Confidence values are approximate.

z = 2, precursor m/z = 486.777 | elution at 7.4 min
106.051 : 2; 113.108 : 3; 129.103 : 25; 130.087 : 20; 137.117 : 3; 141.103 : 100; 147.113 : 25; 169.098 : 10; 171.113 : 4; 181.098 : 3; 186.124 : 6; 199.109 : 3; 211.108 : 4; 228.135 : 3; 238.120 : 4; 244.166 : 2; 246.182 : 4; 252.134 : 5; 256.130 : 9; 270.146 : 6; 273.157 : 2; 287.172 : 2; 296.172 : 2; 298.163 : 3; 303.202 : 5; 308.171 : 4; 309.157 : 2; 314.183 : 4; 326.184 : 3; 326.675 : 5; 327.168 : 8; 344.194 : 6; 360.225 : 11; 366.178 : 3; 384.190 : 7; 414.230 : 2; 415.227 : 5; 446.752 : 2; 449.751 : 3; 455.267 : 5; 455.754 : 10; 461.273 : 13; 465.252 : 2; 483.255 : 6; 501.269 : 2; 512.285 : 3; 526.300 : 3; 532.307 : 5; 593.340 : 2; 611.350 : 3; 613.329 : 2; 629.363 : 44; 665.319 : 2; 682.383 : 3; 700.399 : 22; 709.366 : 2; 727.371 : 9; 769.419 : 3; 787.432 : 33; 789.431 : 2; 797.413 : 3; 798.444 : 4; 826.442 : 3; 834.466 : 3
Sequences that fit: {"[Carbamidomethyl]-KSAPATGGVK": "medium", "K[Carbamidomethyl]SAPATGGVK": "very low"}
Precursor neutral mass: 971.539 Da
Identified fragments for the first candidate: 129.103 -> y1-H2O, 130.087 -> y1-NH3, 141.103 -> internal AP-CO, 147.113 -> y1, 169.098 -> internal AP, 186.124 -> b1, 246.182 -> y2, 252.134 -> internal PAT-H2O, 256.130 -> b2-NH3, 270.146 -> internal PAT, 273.157 -> b2, 298.163 -> b6-H2O++, 303.202 -> y3, 326.184 -> b3-H2O, 326.675 -> b7-H2O++, 327.168 -> b3-NH3, 344.194 -> b3, 360.225 -> y4, 384.190 -> internal PATGG, 461.273 -> y5, 483.255 -> internal PATGGV, 512.285 -> b5, 532.307 -> y6, 611.350 -> y7-H2O, 613.329 -> b6, 629.363 -> y7, 682.383 -> y8-H2O, 700.399 -> y8, 709.366 -> b8-H2O, 727.371 -> b8, 769.419 -> y9-H2O, 787.432 -> y9, 798.444 -> a9, 826.442 -> b9

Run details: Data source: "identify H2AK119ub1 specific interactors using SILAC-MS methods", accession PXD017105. The origin of the sample is Homo sapiens. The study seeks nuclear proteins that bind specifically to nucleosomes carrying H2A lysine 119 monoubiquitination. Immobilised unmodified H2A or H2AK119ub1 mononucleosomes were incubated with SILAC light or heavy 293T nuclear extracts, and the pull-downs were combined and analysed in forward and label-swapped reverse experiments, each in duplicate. Recorded for this sample: strain: HEK293T; material: nuclear extract pull-down; extract: mononucleosome pull-down, in-gel digest; bait: H2AK119ub1 mononucleosome and unmodified H2A mononucleosome mixed. Proteins were proteolysed with trypsin. Data were collected with HCD fragmentation on Q Exactive.